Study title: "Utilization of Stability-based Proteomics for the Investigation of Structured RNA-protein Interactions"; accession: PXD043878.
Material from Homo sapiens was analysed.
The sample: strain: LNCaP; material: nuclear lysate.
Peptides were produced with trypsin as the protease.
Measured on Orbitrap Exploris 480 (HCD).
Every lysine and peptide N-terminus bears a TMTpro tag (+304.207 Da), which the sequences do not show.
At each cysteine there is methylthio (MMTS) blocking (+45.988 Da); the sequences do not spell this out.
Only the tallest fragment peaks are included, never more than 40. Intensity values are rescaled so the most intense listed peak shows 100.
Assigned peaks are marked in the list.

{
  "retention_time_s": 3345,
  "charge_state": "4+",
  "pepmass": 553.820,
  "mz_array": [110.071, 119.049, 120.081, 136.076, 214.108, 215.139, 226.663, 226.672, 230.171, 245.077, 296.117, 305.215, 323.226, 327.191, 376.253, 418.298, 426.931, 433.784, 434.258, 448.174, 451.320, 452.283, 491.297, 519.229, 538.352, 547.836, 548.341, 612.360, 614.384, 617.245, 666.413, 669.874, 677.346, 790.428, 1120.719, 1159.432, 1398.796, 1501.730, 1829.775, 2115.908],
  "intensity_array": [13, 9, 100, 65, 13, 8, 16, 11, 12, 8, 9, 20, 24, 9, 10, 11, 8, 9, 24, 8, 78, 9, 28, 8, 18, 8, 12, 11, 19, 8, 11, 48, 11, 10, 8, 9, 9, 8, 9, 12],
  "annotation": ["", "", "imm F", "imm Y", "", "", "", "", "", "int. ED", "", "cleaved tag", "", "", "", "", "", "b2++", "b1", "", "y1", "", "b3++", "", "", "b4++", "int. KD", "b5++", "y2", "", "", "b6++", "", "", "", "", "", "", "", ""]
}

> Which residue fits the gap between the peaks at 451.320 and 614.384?
Observed difference: 163.064. Matching residue: tyrosine (Y). Residue mass: 163.063.

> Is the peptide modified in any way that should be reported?
No, there is none to report.

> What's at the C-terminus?
Lysine [K].

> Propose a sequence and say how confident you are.
EKDLEDLFYK
How sure: very high, 99%
Next best: none found

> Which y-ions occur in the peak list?
y1 and y2.

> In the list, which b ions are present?
b1, b2, b3, b4, b5 and b6.

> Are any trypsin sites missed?
1, located after K2.